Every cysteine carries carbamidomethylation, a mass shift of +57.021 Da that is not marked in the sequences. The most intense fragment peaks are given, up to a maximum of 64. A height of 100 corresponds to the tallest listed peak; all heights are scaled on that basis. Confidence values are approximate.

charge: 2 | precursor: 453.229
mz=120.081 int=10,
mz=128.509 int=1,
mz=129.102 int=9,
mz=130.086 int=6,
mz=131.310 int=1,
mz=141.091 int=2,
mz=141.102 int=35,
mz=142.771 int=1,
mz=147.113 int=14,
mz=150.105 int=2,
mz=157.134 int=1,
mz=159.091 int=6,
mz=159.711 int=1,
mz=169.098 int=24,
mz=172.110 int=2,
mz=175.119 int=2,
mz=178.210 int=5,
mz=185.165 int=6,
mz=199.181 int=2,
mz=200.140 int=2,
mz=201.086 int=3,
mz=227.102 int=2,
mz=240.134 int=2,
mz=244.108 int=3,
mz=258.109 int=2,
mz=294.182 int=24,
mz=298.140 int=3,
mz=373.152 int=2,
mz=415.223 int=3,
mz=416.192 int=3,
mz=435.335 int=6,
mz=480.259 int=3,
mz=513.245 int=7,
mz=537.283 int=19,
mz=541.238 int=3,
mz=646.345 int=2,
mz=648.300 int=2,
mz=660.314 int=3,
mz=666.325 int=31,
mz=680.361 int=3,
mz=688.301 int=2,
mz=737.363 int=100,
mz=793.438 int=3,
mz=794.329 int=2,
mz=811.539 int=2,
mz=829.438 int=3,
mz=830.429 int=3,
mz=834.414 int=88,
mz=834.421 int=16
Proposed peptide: APAEGWFK
Chance of being right: 99%
Formula: C44H60N10O11
Bond coverage: 7 of 7
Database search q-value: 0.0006
Protein match: Protein kinase C (LOC113499018, A0A7E5W3C1)
Protein positions: 271-278
Observed mass: 904.443 Da
Order not shown by the fragments: none
Peak identities: y1 147.113, y2 294.182, y3 480.259, y4 537.283, y5 666.325, y6 737.363, y7 834.414, b2 169.098, b3 240.134, y1-18 129.102, y1-17 130.086, a2 141.102, int. AE 201.086, int. GW 244.108, int. AEG 258.109, int. PAE 298.140, int. EGW 373.152, int. PAEGW 541.238, imm(F) 120.081, imm(W) 159.091

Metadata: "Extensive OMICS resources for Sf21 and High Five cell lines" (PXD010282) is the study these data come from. Species listed for the study: Spodoptera frugiperda and Trichoplusia ni. Conditions of this sample: strain: High Five; material: cells; extract: tryptic peptides, high pH reversed-phase prefractionated; method: MaxQuant Andromeda peak list, HCD FTMS. Digestion protease: trypsin. Fragments with a clear isotope pattern were recalculated as singly charged ions.